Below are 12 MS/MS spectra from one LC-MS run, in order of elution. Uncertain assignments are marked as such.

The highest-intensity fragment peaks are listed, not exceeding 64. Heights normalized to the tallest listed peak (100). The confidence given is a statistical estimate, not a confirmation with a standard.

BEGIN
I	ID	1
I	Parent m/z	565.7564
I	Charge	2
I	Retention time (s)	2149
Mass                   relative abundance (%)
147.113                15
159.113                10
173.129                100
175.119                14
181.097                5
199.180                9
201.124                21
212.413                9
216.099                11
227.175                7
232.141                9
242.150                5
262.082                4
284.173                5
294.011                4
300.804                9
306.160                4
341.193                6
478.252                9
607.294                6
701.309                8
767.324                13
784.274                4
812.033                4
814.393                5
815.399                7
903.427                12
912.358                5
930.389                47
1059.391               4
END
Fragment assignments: 173.129 [a2] | 930.389 [y7] | 201.124 [b2] | 147.113 [y1] | 767.324 [y6] | 478.252 [y4] | 341.193 [y3] | 607.294 [y5] | 284.173 [y2]
Candidates:
  TVYC[+57.0215]EHGHK (prob. 99%)
Formula: C48H71N15O15S | Precursor mass error: +0.7 ppm | Share of listed intensity explained: 60% | Specificity: one end was not made by the enzyme

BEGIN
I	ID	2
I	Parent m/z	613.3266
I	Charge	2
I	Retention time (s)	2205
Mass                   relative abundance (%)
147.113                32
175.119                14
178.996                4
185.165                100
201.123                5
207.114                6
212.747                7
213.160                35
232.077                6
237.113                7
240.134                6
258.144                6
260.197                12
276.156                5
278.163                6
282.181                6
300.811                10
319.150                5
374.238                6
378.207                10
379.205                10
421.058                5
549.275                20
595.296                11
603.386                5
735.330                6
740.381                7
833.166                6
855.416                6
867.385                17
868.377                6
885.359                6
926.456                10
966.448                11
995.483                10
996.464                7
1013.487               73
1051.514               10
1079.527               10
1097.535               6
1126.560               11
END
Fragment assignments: 185.165 [a2] | 1013.487 [y9] | 213.160 [b2] | 147.113 [y1] | 260.197 [y2] | 966.448 [b9] | 1126.560 [y10] | 995.483 [y9-H2O] | 926.456 [y8] | 1079.527 [b10] | 740.381 [y6] | 996.464 [y9-NH3] | 282.181 [b3-H2O] | 855.416 [y7] | 374.238 [y3] | 603.386 [y5] | 201.123 [int LS]
Candidates:
  VLSADDKTNIK and a sodium ion in place of a proton (+21.982 Da), position not fixed by the fragments (prob. 90%)

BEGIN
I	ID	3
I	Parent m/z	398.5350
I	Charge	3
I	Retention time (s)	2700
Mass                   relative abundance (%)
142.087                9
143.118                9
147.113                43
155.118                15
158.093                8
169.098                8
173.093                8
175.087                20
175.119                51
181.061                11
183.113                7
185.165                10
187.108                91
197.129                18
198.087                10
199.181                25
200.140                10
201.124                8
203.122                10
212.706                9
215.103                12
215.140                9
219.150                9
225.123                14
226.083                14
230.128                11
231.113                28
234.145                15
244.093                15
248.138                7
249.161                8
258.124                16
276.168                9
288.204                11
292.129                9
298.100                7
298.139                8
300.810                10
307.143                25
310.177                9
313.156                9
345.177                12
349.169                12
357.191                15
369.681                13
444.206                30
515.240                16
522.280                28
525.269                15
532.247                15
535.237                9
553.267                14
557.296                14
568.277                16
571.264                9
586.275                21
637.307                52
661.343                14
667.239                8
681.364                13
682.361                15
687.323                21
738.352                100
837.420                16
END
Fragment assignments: 738.352 [y6] | 637.307 [y5] | 175.119 [y1] | 522.280 [y4] | 837.420 [y7] | 532.247 [y9-NH3++] | 225.123 [b2-NH3] | 557.296 [b5] | 369.681 [y6++] | 288.204 [y2] | 158.093 [y1-NH3]
Candidates:
  LQDVTDD[-18.0106]HIR (prob. 85%)
Formula: C50H80N16O18 | Precursor mass error: -0.4 ppm | Share of listed intensity explained: 29%

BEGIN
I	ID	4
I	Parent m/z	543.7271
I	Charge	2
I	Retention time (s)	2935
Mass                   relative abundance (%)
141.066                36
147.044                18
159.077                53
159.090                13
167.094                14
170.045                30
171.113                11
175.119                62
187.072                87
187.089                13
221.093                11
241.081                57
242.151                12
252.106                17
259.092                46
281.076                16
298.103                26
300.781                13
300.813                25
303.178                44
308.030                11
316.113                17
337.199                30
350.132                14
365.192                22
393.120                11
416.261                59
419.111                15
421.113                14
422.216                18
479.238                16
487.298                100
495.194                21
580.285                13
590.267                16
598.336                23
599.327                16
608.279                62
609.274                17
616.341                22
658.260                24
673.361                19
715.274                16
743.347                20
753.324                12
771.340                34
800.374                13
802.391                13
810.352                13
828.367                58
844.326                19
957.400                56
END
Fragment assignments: 175.119 [y1] | 828.367 [y7] | 241.081 [b2-H2O] | 957.400 [y8] | 259.092 [b2] | 771.340 [y6] | 298.103 [b3-H2O] | 316.113 [b3] | 810.352 [y7-H2O] | 159.090 [imm(W)] | 753.324 [y6-H2O]
Candidates:
  EEGGAYW[+31.9898]SR (prob. 80%)

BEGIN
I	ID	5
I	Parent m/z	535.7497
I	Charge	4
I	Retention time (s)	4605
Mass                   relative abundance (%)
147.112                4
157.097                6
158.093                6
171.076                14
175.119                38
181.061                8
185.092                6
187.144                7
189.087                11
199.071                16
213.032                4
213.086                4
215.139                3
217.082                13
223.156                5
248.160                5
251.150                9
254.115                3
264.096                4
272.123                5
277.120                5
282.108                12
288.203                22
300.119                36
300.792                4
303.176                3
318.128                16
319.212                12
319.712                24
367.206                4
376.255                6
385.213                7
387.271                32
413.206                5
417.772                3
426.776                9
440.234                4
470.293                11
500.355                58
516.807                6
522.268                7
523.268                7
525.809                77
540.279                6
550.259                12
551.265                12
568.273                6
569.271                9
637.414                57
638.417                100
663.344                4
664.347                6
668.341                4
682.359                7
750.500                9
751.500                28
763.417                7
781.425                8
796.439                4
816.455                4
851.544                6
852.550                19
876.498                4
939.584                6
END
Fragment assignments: no assignments
Candidates: no reliable match

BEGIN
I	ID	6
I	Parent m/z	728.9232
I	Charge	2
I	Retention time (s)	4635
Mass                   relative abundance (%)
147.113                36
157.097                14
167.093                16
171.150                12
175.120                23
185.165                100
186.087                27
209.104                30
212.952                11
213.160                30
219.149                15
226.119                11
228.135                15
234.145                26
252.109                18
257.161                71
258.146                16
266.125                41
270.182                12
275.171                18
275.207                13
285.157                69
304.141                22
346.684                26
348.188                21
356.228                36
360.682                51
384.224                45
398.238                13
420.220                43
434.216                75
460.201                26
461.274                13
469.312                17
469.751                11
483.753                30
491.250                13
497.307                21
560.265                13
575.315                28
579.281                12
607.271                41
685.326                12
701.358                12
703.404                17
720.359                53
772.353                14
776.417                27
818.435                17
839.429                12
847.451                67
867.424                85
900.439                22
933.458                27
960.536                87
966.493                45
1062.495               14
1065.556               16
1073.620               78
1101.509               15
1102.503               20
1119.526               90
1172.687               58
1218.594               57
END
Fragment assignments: 960.536 [y9] | 1073.620 [y10] | 257.161 [a4] | 285.157 [b4] | 847.451 [y8] | 1172.687 [y11] | 384.224 [b5] | 147.113 [y1] | 356.228 [a5] | 186.087 [b3] | 776.417 [y7] | 497.307 [b6] | 469.312 [a6] | 1065.556 [b12-H2O] | 228.135 [int AGV] | 275.207 [y2]
Candidates:
  GAGVVIIASEDAVKK (prob. 99%)
Formula: C64H113N17O21 | Precursor mass error: +1.5 ppm | Share of listed intensity explained: 34% | From protein: 3-ketoacyl-CoA thiolase, mitochondrial (Acaa2, P13437) | Protein positions: 256-270 | Specificity: one end was not made by the enzyme

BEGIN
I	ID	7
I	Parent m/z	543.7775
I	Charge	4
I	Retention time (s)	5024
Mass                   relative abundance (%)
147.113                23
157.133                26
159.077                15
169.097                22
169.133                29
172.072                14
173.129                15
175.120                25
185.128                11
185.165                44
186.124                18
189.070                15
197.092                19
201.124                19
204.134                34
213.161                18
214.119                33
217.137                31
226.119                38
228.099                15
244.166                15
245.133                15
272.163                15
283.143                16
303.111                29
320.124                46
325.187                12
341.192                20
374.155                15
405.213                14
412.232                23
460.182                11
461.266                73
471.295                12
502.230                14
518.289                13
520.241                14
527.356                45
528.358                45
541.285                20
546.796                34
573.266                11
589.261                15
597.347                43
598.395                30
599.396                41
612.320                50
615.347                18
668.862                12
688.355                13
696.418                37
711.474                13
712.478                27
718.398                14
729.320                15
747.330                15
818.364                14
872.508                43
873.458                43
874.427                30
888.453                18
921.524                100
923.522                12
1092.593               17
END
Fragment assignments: 921.524 [y8] | 461.266 [y8++] | 612.320 [y11++] | 320.124 [b3] | 597.347 [y5] | 696.418 [y6] | 204.134 [y2] | 546.796 [y10++] | 303.111 [int MGN] | 412.232 [y4] | 147.113 [y1] | 341.192 [y3] | 186.124 [y2-H2O] | 1092.593 [y10] | 747.330 [b8-H2O] | 589.261 [b6-H2O] | 272.163 [int SAI] | 520.241 [b5] | 502.230 [b5-H2O] | 818.364 [b9-H2O] | 718.398 [int PQVK[+57.0215]AH] | 518.289 [y9++] | 325.187 [int PQV] | 668.862 [y12++]
Candidates:
  FGDLSSASAIMGNPQVK[+57.0215]AHGK (prob. 90%)
Formula: C93H150N28O30S | Precursor mass error: +0.7 ppm | Share of listed intensity explained: 43% | From protein: Hemoglobin subunit beta-2 (P11517) | Protein positions: 46-66

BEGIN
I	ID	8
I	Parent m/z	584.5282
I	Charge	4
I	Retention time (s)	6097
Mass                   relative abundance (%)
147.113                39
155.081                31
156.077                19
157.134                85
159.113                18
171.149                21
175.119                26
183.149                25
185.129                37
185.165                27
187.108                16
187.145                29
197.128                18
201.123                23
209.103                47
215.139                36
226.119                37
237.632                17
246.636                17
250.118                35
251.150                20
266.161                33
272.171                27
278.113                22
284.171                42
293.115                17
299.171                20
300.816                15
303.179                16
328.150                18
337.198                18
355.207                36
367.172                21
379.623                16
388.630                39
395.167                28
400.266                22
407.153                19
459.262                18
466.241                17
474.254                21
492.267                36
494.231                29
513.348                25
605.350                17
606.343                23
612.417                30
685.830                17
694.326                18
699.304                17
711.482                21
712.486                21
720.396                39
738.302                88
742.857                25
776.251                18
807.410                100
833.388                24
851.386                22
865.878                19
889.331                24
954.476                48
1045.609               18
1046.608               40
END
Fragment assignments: 807.410 [y7] | 284.171 [y2] | 388.630 [b7++] | 147.113 [y1] | 226.119 [int PGA] | 355.207 [y3] | 492.267 [y4] | 266.161 [y2-H2O] | 494.231 [b5] | 395.167 [b4] | 889.331 [b8] | 367.172 [a4] | 474.254 [y4-H2O] | 865.878 [b17++] | 776.251 [b7] | 337.198 [y3-H2O] | 605.350 [y5] | 699.304 [b14-H2O++] | 466.241 [a5] | 246.636 [y4++] | 303.179 [y5++] | 379.623 [b7-H2O++]
Candidates:
  AADHVEDLPGALSTLSDLHAHK with a calcium ion in place of two protons (+37.947 Da) (unlocalised) (prob. 40%)

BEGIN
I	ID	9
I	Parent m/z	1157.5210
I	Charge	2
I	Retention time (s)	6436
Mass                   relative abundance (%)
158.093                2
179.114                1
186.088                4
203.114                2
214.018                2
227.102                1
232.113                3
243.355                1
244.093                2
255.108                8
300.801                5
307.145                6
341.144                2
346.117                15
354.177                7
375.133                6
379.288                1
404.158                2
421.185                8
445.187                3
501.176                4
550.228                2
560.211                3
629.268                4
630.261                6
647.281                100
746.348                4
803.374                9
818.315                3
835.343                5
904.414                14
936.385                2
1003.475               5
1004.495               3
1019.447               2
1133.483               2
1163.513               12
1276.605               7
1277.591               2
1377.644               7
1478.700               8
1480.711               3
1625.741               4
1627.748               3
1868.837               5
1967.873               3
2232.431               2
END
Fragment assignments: 647.281 [y5] | 346.117 [b3] | 904.414 [y8] | 1163.513 [y10] | 803.374 [y7] | 1478.700 [y13] | 421.185 [y3] | 1276.605 [y11] | 1377.644 [y12] | 630.261 [y5-NH3] | 307.145 [y2] | 375.133 [int C[+57.0215]VD] | 835.343 [b7] | 1868.837 [y16] | 1003.475 [y9] | 1625.741 [y14] | 629.268 [y5-H2O] | 746.348 [y6] | 186.088 [b2] | 501.176 [int PENC[+57.0215]] | 560.211 [b5] | 445.187 [b4] | 818.315 [b7-NH3] | 1133.483 [b10-NH3] | 158.093 [a2] | 341.144 [int PEN] | 936.385 [b8] | 550.228 [y4] | 244.093 [int DQ] | 404.158 [y3-NH3] | 227.102 [int PE]
Candidates:
  NAC[+57.0215]VDQFTTLC[+57.0215]VTGVPENC[+57.0215]K at M+1 (prob. 99%)
Formula: C95H153N27O34S3 | Share of listed intensity explained: 84% | From protein: Xanthine dehydrogenase/oxidase (Xdh, P22985) | Protein positions: 1306-1325

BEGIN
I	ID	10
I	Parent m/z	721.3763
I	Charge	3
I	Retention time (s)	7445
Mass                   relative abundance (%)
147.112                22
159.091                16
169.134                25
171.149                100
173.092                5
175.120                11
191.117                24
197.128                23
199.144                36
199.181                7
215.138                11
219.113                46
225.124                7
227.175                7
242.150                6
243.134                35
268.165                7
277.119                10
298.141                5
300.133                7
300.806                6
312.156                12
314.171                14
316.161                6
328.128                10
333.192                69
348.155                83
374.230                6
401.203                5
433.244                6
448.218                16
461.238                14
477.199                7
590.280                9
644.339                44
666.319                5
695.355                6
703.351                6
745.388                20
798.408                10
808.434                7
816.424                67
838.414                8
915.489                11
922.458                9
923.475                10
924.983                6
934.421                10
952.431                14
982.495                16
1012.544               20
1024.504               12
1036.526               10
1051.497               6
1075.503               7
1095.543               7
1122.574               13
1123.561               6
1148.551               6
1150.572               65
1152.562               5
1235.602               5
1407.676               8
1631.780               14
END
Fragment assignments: no assignments
Candidates: no peptide assigned

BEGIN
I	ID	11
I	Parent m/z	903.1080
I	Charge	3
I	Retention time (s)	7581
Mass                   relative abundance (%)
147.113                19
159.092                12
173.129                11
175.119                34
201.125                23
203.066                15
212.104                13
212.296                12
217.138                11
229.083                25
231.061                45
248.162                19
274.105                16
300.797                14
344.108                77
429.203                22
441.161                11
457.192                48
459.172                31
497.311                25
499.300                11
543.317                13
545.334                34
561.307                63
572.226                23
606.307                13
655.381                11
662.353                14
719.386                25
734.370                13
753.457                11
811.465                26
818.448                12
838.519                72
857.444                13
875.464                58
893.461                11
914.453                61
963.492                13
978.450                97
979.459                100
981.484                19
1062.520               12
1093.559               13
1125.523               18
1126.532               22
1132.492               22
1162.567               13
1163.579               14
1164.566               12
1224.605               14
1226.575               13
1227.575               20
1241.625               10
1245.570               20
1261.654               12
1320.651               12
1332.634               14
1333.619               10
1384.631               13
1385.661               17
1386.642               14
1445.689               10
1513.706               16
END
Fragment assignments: 561.307 [y5] | 875.464 [y9] | 719.386 [y7] | 1132.492 [b9] | 1245.570 [b10] | 1227.575 [b10-H2O] | 147.113 [y1] | 662.353 [y6] | 606.307 [b5-NH3] | 857.444 [y9-H2O] | 1261.654 [y13] | 818.448 [y8] | 1445.689 [b12]
Candidates:
  KLYSMGC[+57.0215]YEISLGDTIGVGTP[+15.9949]GLMK at M+1 (prob. 55%)
  KLYSMGC[+57.0215]YEISLGDTIGVGTPGLM[+15.9949]K at M+1 (prob. 35%)
From protein: Hydroxymethylglutaryl-CoA lyase, mitochondrial (Hmgcl, P97519) | Protein positions: 191-215

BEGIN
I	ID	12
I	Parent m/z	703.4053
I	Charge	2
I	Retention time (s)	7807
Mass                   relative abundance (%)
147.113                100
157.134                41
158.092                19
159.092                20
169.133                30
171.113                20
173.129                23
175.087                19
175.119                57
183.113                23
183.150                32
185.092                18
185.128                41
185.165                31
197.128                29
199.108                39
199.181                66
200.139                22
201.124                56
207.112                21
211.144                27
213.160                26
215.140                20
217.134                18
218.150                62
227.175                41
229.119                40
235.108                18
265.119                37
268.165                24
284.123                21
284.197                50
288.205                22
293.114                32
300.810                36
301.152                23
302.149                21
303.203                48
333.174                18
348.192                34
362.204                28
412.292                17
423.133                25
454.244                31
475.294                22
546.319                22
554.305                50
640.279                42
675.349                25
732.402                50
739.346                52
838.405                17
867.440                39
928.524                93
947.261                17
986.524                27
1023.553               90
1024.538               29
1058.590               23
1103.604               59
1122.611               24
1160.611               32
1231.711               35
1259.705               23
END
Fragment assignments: 147.113 [y1] | 1023.553 [y10] | 1103.604 [b11] | 284.197 [b3] | 303.203 [y3] | 1160.611 [b12] | 1122.611 [y11] | 1259.705 [b13] | 171.113 [b2]
Candidates:
  LGLVGVNLSLDGVK plus a sodium ion in place of a proton (+21.982 Da), site not determined (prob. 90%)
From protein: ATP-citrate synthase (Acly, P16638) | Protein positions: 69-82

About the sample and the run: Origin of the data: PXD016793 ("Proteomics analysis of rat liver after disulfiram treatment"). Sample species: Rattus norvegicus. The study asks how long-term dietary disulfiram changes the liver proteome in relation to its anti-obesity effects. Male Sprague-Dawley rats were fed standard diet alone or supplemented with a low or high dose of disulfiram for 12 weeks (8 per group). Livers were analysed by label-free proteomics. Recorded for this sample: strain: Sprague-Dawley; material: liver; treatment: disulfiram; dose: 100 mg/kg body weight; medium: standard diet; time: 12 weeks. The digesting enzyme was trypsin. Spectra from Q Exactive, fragmentation method HCD.